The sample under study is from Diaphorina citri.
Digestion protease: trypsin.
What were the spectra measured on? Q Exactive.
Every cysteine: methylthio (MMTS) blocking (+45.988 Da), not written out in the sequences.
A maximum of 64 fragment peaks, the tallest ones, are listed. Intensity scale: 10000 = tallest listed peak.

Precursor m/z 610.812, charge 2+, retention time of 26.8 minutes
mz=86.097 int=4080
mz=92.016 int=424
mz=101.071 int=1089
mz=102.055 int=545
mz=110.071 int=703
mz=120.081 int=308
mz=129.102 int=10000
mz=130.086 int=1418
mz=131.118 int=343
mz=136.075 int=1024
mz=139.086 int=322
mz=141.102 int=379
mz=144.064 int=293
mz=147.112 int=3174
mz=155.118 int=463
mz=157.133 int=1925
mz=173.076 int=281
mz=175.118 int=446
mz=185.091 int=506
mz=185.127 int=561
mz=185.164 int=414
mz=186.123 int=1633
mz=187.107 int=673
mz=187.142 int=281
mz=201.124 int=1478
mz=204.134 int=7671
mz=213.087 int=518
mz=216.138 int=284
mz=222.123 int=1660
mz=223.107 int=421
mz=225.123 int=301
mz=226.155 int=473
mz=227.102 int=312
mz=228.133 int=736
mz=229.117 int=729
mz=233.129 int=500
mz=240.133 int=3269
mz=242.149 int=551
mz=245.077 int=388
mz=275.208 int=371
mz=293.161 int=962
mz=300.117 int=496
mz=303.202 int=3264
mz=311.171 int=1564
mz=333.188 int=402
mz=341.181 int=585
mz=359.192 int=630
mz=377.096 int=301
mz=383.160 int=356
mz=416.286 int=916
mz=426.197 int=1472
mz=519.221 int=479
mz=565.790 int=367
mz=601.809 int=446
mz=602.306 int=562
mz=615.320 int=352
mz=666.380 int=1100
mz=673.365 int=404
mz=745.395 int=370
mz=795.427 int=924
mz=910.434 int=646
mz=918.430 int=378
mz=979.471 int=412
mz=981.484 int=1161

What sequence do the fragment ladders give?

The 2+ precursor at m/z 610.812 corresponds to a neutral mass of 1219.609 Da.

y ions read from the C-terminal end; the starting point is water plus a proton (19.018):
y1 147.112: +128.094 = K
y2 204.134: +57.022 = G
y3 303.202: +99.068 = V
y4 416.286: +113.084 = L/I
y6 666.380: +250.094 = maybe S + Y; order not shown
y7 795.427: +129.047 = E
y9 981.484: +186.057 = maybe A + D, or E + G; order not shown
Last y ion to MH+: 239.13 = an open gap

Series: b; read from: N-terminus; start: a proton (1.007):
b? 240.133: +239.126 = an open gap
b? 311.171: +71.038 = A
b? 426.197: +115.026 = D

Result: <239.126>ADE<250.094>LVGK, incomplete where a mass is shown. Any L could be I.

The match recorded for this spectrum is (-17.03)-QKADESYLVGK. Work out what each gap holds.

Gap 239.126 -> (-17.03)-QK (239.127)
Gap 250.094 -> SY (250.095)
Whole peptide: calculated 1219.608 Da, measured 1219.609.

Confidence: 0.99
Marked peaks: 147.112 -> y1, 204.134 -> y2, 303.202 -> y3, 416.286 -> y4, 666.380 -> y6, 795.427 -> y7, 981.484 -> y9, 240.133 -> b2, 311.171 -> b3, 426.197 -> b4, 129.102 -> y1-18, 130.086 -> y1-17, 186.123 -> y2-18, 187.107 -> y2-17, 222.123 -> b2-18, 223.107 -> b2-17, 293.161 -> b3-18, 601.809 -> precursor-18^2, 245.077 -> int. DE, 86.097 -> imm. L/I, 101.071 -> imm. Q, 102.055 -> imm. E, 136.075 -> imm. Y, 602.306 -> precursor-18^2 iso1